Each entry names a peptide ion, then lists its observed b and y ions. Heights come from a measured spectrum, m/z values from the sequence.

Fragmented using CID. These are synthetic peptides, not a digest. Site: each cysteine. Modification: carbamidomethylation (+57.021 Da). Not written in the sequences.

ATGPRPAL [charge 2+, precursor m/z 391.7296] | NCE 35
132.102 5 y1
173.092 31 b2
277.176 3 y5++
300.192 17 y3
305.687 23 y6++
326.182 8 b7++
327.166 2 b4
356.211 15 y7++
483.267 17 b5
553.346 17 y5
610.367 100 y6
651.357 11 b7
711.415 2 y7

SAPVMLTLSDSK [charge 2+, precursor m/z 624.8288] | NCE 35
234.145 2 y2
349.172 5 y3
355.198 1 b4
436.204 7 y4
486.238 2 b5
545.794 100 y10++
549.288 4 y5
581.313 3 y11++
599.322 4 b6
650.336 8 y6
700.370 2 b7
763.420 6 y7
813.454 3 b8
894.460 7 y8
900.486 5 b9
993.529 1 y9
1015.513 1 b10
1090.581 6 y10

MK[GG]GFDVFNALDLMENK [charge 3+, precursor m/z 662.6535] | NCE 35
261.156 9 y2
374.186 4 b2
375.179 3 y6++
390.198 22 y3
396.689 2 b6++
431.207 1 b3
431.721 6 y7++
467.239 5 y8++
470.223 11 b7++
521.239 35 y4
524.261 14 y9++
527.245 30 b8++
562.763 45 b9++
578.276 8 b4
597.795 13 y10++
619.305 100 b10++
634.323 71 y5
647.329 9 y11++
676.819 15 b11++
693.302 7 b5
704.842 2 y12++
733.361 35 b12++
749.350 70 y6
778.377 3 y13++
792.371 29 b6
798.881 37 b13++
806.887 6 y14++
862.434 46 y7
863.402 51 b14++
920.424 19 b15++
927.956 7 y15++
933.471 14 y8
939.439 16 b7
1047.514 9 y9
1053.482 5 b8
1124.519 6 b9

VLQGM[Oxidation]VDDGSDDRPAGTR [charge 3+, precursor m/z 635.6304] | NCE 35
213.160 6 b2
329.193 4 y6++
341.218 7 b3
386.707 18 y7++
487.736 1 y9++
501.278 2 y5
516.247 14 y10++
545.275 3 b5
573.760 16 y11++
644.344 2 b6
657.379 2 y6
680.808 19 y13++
751.333 7 b14++
754.326 9 y14++
759.371 2 b7
772.406 1 y7
782.836 100 y15++
815.362 3 b16++
846.866 61 y16++
874.398 1 b8
903.408 2 y17++
1133.478 2 b11

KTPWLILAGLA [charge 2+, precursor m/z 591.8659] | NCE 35
203.139 1 y2
230.150 2 b2
260.160 3 y3
327.203 3 b3
331.198 5 y4
444.282 24 y5
462.289 2 b8++
490.800 24 b9++
513.282 5 b4
547.342 100 b10++
557.366 14 y6
626.366 12 b5
670.450 4 y7
739.450 28 b6
852.534 13 b7
923.571 12 b8
953.582 12 y9
980.593 23 b9
1093.677 1 b10

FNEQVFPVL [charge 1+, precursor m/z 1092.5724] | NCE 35
328.223 1 y3
391.161 2 b3
475.292 22 y4
519.220 4 b4
574.360 3 y5
618.288 14 b5
702.419 5 y6
765.357 100 b6
831.461 2 y7
862.409 5 b7
945.504 2 y8
961.478 95 b8

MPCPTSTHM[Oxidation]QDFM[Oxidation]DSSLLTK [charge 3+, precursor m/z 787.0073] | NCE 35
248.160 3 y2
361.245 4 y3
389.131 20 b3
456.689 3 b8++
474.329 3 y4
486.184 1 b4
529.265 3 y9++
530.206 6 b9++
561.361 3 y5
586.779 4 y10++
587.232 3 b5
594.236 5 b10++
648.393 13 y6
650.808 4 y11++
651.749 11 b11++
674.264 15 b6
724.326 16 y12++
725.283 5 b12++
763.420 11 y7
775.311 10 b7
792.855 3 y13++
843.379 4 y14++
856.315 10 b14++
886.895 4 y15++
899.831 1 b15++
910.455 8 y8
912.370 10 b8
937.419 8 y16++
943.347 3 b16++
985.945 100 y17++
999.889 3 b17++
1056.431 5 b18++
1057.523 23 y9
1059.406 3 b9
1065.961 37 y18++
1106.954 3 b19++
1114.487 29 y19++
1172.550 5 y10
1187.464 1 b10
1300.609 5 y11
1302.491 1 b11
1447.644 1 y12

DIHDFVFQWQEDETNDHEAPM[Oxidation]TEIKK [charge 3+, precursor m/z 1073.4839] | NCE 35
366.177 15 b3
383.212 1 y6++
388.292 5 y3
467.257 4 y8++
481.204 19 b4
531.779 4 y9++
594.777 3 b9++
600.308 25 y10++
618.382 4 y5
628.273 24 b5
657.822 3 y11++
714.843 4 y12++
727.341 39 b6
765.417 9 y6
780.841 4 b12++
829.888 16 y14++
845.363 9 b13++
862.470 30 y7
874.409 20 b7
887.402 18 y15++
895.886 8 b14++
933.507 24 y8
951.923 11 y16++
952.908 8 b15++
1002.468 23 b8
1010.421 12 b16++
1015.952 12 y17++
1062.550 6 y9
1108.992 28 y18++
1143.472 24 b18++
1173.021 16 y19++
1178.991 25 b19++
1188.547 11 b9
1199.609 12 y10
1227.517 1 b20++
1246.555 100 y20++
1296.090 69 y21++
1301.035 11 b21++
1314.636 5 y11
1316.606 8 b10
1351.559 5 b22++
1369.624 56 y22++
1416.080 6 b23++
1427.137 86 y23++
1428.679 23 y12
1445.648 8 b11
1472.622 20 b24++
1495.667 4 y24++
1529.726 4 y13
1536.669 10 b25++
1560.675 14 b12
1658.769 4 y14
1689.718 4 b13
1902.839 4 y16
1904.809 1 b15

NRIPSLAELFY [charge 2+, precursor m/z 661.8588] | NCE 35
271.151 4 b2
329.150 21 y2
384.235 8 b3
441.246 8 b8++
442.234 5 y3
481.288 2 b4
497.788 43 b9++
568.320 2 b5
571.276 100 y4
642.313 3 y5
681.404 6 b6
752.441 10 b7
755.397 1 y6
881.484 14 b8
939.482 9 y8
994.568 41 b9
1052.566 2 y9
1141.636 3 b10

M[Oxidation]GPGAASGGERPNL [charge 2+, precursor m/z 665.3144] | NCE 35
246.145 1 y2
343.198 15 y3
359.138 4 b4
430.175 18 b5
450.730 2 y9++
486.249 3 y10++
494.219 2 b11++
499.299 18 y4
501.213 14 b6
542.746 3 b12++
563.286 100 y12++
588.245 8 b7
591.797 8 y13++
599.767 16 b13++
628.341 15 y5
645.266 13 b8
685.363 15 y6
742.384 44 y7
829.416 72 y8
831.330 9 b10
900.453 75 y9
971.490 13 y10
987.431 25 b11
1028.512 4 y11
1084.484 2 b12
1125.565 7 y12
1182.586 3 y13